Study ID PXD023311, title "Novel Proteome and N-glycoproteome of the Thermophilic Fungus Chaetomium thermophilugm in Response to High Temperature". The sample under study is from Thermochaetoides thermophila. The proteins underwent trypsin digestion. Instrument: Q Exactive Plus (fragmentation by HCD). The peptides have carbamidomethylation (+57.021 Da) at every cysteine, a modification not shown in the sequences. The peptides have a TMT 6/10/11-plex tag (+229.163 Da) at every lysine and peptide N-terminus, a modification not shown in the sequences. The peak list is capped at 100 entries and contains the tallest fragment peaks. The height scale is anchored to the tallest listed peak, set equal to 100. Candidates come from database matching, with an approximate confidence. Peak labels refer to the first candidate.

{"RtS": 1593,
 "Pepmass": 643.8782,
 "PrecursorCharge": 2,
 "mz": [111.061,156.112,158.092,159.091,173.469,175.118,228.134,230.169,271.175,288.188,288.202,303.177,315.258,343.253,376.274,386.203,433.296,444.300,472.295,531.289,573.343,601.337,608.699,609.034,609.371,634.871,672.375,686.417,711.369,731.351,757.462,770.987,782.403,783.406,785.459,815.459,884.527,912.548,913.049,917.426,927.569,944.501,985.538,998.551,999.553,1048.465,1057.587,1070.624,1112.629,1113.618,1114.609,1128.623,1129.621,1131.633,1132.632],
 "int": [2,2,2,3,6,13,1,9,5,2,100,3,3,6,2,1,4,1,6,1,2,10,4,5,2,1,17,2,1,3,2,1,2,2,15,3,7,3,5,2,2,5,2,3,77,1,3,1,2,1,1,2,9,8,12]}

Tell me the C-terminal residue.
Arginine, R.

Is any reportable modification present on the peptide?
No.

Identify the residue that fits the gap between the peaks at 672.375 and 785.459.
Measured gap 113.084 versus residue mass 113.084: a match to leucine or isoleucine (L/I).

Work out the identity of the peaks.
[(175.118, "y1 +R"), (288.202, "y2 +I"), (686.417, "y6"), (815.459, "y7 +E"), (944.501, "y8 +E"), (343.253, "b1 +L"), (472.295, "b2 +E"), (601.337, "b3 +E"), (672.375, "b4 +A"), (785.459, "b5 +I"), (884.527, "b6 +V"), (999.553, "b7 +D"), (1112.629, "b8 +I"), (158.092, "y1-17"), (271.175, "y2-17"), (386.203, "y3-17"), (315.258, "a1"), (444.300, "a2"), (573.343, "a3"), (757.462, "a5"), (634.871, "precursor-18^2"), (230.169, "intact tag")]

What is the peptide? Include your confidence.
1. LEEAIVDIR | 99%

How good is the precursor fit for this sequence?
Calc. m/z 643.8795, error -2.0 ppm.

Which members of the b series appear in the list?
b1, b2, b3, b4, b5, b6, b7 and b8.